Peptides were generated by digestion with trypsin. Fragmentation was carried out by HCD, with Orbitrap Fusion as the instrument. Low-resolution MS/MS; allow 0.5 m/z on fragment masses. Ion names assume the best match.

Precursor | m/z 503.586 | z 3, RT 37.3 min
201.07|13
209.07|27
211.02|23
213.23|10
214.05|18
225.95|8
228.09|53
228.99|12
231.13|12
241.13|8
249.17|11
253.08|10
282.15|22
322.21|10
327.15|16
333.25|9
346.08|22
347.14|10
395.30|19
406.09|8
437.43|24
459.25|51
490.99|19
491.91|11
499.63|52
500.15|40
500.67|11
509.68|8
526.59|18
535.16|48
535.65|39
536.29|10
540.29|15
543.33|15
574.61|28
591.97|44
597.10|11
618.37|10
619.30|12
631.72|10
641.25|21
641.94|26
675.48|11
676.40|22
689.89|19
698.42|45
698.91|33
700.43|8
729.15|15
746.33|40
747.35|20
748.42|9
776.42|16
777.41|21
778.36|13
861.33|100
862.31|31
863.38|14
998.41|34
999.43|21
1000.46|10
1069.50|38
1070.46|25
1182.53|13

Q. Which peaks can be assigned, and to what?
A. 861.33 is y8, 228.09 is b2, 499.63 is y9++, 459.25 is y4, 535.16 is y10++, 698.42 is y13++, 591.97 is y11++, 746.33 is y7, 1069.50 is y10, 998.41 is y9, 862.31 is y8 isotope, 1070.46 is y10 isotope, 346.08 is y3, 999.43 is y9 isotope, 641.25 is y12++, 747.35 is y7 isotope, 327.15 is b3, 1182.53 is y11

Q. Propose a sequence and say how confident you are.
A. LNVIAHDGDDLGNR, probability 0.99

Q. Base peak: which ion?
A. The ion y8 accounts for m/z 861.33: the last 8 residues (DGDDLGNR), charge 1+.

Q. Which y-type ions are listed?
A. y3, y4, y7, y8, y9, y10, y11, y12 and y13.

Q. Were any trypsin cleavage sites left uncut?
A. No site was missed.